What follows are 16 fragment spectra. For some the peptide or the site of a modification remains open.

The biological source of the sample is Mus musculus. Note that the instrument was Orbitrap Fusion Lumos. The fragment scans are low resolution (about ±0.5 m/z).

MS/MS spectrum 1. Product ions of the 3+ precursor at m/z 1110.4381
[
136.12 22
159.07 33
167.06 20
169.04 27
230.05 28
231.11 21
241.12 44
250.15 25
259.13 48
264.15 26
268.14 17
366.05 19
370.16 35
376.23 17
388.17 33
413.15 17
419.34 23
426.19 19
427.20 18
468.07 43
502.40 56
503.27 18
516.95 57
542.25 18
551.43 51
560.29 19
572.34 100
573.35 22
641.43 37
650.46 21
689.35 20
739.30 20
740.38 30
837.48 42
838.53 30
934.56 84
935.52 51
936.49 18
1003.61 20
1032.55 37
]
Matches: not identified

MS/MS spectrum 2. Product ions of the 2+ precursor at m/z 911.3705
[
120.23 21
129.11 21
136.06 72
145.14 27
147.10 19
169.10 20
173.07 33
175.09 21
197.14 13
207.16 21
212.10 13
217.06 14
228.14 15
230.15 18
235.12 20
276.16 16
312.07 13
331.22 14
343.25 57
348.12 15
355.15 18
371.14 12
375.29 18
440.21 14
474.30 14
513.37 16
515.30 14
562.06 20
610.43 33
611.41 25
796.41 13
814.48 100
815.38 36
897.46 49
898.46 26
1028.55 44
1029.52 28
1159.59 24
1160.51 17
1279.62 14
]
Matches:
1. TAGTSFMMT[+79.9663]PY[+79.9663]VVTR - near certain
Bond coverage: 8 of 14 | Order not shown by the fragments: T1-A2, S5-T9, P10-Y11
Fragment ions:
ion	m/z
imm(F)	120.23
a2	145.14
b2	173.07
y1	175.09
b3-H2O	212.10
b3	230.15
y2	276.16
b4	331.22
y3	375.29
y4	474.30
y6-H2O	796.41
y6	814.48
y6 isotope	815.38
y7-H3PO4	897.46
y7-H3PO4 isotope	898.46
y8-H3PO4	1028.55
y8-H3PO4 isotope	1029.52
y9-H3PO4	1159.59
y9-H3PO4 isotope	1160.51

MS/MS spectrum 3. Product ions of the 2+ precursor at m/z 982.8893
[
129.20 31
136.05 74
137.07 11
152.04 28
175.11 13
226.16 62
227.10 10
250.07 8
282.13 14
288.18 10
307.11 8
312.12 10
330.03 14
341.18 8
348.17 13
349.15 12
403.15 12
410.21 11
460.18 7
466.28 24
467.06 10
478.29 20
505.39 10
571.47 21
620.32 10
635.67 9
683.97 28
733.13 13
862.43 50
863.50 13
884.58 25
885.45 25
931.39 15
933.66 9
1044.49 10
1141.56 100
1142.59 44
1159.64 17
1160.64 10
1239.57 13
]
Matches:
1. SMS[+79.9663]DPKPLS[+79.9663]PTADESSR - toss-up
2. S[+79.9663]MSDPKPLS[+79.9663]PTADESSR - toss-up
Fragment ions under the best match:
ion	m/z
y1	175.11
b3-H3PO4	288.18
b4-H3PO4	403.15
y4-H2O	460.18
y9-H3PO4++	466.28
y4	478.29
y11-H3PO4++	571.47
y11++	620.32
y13-H3PO4++	683.97
y13++	733.13
y8	862.43
y8 isotope	863.50
y9-H3PO4	931.39
y10-H3PO4	1044.49
y11-H3PO4	1141.56
y11	1239.57

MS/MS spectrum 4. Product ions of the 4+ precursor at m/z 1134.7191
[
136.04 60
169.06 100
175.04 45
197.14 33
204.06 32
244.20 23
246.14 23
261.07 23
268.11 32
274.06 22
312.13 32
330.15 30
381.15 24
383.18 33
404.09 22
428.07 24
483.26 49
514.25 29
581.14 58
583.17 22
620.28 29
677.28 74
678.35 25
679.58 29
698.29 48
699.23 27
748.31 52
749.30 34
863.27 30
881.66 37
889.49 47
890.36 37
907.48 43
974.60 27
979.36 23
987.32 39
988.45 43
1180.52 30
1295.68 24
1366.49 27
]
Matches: no reliable match

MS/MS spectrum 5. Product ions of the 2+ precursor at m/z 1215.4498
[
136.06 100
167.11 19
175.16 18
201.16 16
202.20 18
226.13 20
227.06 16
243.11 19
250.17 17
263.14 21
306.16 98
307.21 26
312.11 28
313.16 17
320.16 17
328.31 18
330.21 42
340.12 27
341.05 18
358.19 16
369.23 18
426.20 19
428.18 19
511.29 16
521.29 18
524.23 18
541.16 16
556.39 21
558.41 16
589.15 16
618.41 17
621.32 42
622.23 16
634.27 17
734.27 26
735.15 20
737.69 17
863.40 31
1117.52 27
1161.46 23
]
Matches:
1. SNSSYLGSDEMGS[+79.9663]GDELPCDMR - likely
Fragment ions:
ion	m/z
imm(Y)	136.06
y1	175.16
b2	202.20
y2	306.16
b4-H2O	358.19
a5	511.29
b5-H2O	521.29
y4	524.23
y5	621.32
y5 isotope	622.23
b6-H2O	634.27
y6	734.27
y7	863.40
y11-H3PO4	1161.46

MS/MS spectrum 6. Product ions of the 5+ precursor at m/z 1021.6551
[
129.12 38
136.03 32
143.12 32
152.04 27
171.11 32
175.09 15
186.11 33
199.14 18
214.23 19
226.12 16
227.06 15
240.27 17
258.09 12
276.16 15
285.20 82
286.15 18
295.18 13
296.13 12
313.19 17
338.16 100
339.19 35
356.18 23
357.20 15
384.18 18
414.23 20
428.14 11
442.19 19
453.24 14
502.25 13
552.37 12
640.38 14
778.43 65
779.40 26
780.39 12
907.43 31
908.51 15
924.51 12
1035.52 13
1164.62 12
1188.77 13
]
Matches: no reliable match

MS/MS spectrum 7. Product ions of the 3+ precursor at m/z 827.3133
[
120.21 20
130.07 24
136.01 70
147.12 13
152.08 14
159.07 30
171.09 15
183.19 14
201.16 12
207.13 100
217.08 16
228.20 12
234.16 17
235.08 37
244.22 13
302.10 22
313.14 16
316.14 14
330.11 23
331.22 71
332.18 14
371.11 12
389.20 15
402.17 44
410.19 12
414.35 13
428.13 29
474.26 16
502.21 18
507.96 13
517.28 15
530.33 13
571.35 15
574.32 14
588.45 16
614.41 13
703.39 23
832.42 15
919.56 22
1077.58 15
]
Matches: unassigned

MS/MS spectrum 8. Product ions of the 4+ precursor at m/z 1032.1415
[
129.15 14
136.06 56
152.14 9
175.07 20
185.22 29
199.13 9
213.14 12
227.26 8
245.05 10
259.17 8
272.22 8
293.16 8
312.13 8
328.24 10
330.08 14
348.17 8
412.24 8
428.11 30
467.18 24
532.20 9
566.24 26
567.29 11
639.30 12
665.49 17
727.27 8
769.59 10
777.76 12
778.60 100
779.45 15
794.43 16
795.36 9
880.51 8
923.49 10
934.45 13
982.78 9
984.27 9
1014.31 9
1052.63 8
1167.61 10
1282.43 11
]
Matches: unidentified

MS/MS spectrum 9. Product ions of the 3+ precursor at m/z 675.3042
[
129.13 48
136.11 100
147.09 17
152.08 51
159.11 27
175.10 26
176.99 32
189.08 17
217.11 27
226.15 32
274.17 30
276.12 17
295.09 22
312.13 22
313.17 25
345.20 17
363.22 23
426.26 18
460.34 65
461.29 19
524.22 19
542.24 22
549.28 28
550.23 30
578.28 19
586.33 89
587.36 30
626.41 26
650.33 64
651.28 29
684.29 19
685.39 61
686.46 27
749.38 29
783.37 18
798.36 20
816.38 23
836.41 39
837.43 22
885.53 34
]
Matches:
1. SEGVQDAEPQSLVGS[+79.9663]PSTR - near certain
Bond coverage: 9 of 18 | Order not shown by the fragments: S1-E2, V4-E8, P9-L12, G14-S15
Fragment ions:
ion	m/z
y1	175.10
a2	189.08
b2	217.11
b3	274.17
y2	276.12
y3-H2O or a4	345.20
y3	363.22
y4	460.34
y4 isotope	461.29
y6-H3PO4	586.33
y6-H3PO4 isotope	587.36
y6	684.29
y7-H3PO4	685.39
y7-H3PO4 isotope	686.46
y7	783.37
b8-H2O	798.36
b8	816.38
y9-H3PO4	885.53

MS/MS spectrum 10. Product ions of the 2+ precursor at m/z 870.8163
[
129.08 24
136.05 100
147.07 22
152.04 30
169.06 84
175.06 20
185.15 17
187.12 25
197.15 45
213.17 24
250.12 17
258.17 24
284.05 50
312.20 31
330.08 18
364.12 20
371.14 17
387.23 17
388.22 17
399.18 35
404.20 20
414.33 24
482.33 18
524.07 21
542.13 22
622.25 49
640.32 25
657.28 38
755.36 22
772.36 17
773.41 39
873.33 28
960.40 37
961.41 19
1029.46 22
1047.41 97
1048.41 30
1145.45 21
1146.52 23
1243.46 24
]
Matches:
1. VSDPVSSSES[+79.9663]S[+79.9663]DQEK - toss-up
2. VSDPVSS[+79.9663]SESS[+79.9663]DQEK - long shot
3. VSDPVSSS[+79.9663]ESS[+79.9663]DQEK - long shot
4. VSDPVSS[+79.9663]SES[+79.9663]SDQEK - long shot
Fragment ions under the best match:
ion	m/z
y1-H2O	129.08
y1	147.07
b2-H2O	169.06
b2	187.12
y2-H2O	258.17
b3-H2O	284.05
a4	371.14
y3-NH3	387.23
b4	399.18
y3	404.20
y10++	622.25
y6-H3PO4	755.36
y14-H3PO4++	772.36
y10-H3PO4	1145.45
y10	1243.46

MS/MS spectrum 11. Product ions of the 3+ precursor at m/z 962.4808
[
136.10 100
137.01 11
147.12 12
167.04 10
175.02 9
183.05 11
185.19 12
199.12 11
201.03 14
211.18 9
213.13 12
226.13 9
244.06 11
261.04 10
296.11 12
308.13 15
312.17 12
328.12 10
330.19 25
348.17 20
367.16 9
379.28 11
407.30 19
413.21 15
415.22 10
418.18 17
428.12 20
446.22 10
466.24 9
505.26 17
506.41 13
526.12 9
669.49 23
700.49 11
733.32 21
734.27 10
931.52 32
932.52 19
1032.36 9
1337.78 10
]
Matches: unidentified

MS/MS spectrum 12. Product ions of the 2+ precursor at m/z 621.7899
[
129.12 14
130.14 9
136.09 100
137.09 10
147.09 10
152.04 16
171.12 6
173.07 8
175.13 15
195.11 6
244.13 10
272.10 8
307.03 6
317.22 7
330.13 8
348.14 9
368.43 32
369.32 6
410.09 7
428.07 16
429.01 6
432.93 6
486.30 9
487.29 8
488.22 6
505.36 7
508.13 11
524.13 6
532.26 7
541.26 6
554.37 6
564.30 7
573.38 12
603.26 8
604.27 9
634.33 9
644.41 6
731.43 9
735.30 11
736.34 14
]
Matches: unassigned

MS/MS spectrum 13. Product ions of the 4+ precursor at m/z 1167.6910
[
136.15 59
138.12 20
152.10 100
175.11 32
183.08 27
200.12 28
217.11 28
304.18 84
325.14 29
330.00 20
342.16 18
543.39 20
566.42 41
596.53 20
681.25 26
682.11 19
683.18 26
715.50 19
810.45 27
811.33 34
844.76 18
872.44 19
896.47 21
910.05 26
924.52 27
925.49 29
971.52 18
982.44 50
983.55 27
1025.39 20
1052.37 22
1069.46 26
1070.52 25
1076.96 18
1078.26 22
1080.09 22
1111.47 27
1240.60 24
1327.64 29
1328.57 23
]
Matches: unknown

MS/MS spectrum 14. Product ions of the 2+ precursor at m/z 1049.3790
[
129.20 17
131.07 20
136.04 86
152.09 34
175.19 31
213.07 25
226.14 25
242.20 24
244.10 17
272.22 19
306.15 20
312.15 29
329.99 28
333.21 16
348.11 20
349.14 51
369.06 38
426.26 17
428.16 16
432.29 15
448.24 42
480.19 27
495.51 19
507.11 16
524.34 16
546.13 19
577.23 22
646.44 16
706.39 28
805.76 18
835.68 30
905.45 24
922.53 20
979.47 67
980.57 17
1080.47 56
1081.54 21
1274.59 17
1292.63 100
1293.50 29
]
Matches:
1. LQDS[+79.9663]S[+79.9663]DPDTGSEEEVSSR - near certain
Bond coverage: 12 of 17 | Order not shown by the fragments: L1-Q2, D3-S4, S5-D6, P7-D8
Fragment ions:
ion	m/z
y1	175.19
b2	242.20
y2-H2O	244.10
y3	349.14
b4-H3PO4	426.26
y4	448.24
b4-NH3	507.11
b4	524.34
y5	577.23
y6	706.39
y7	835.68
y8-NH3	905.45
y8	922.53
y9	979.47
y9 isotope	980.57
y10	1080.47
y10 isotope	1081.54
y12-H2O	1274.59
y12	1292.63
y12 isotope	1293.50

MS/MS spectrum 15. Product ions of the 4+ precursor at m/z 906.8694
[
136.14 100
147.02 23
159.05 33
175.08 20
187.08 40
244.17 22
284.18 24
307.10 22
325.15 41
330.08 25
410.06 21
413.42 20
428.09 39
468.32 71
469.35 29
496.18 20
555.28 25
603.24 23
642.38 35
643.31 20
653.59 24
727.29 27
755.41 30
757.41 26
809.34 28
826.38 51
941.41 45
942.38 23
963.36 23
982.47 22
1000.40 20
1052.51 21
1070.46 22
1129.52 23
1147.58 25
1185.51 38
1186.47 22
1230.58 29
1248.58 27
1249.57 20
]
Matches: unassigned

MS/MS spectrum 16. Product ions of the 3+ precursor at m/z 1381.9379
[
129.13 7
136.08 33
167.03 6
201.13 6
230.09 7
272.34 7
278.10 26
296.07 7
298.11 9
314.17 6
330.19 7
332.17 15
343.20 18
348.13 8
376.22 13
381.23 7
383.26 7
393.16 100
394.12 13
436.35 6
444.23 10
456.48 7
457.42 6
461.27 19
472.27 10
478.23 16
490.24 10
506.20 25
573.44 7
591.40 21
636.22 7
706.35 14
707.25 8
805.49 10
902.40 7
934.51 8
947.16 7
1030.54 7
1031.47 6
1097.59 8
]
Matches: unknown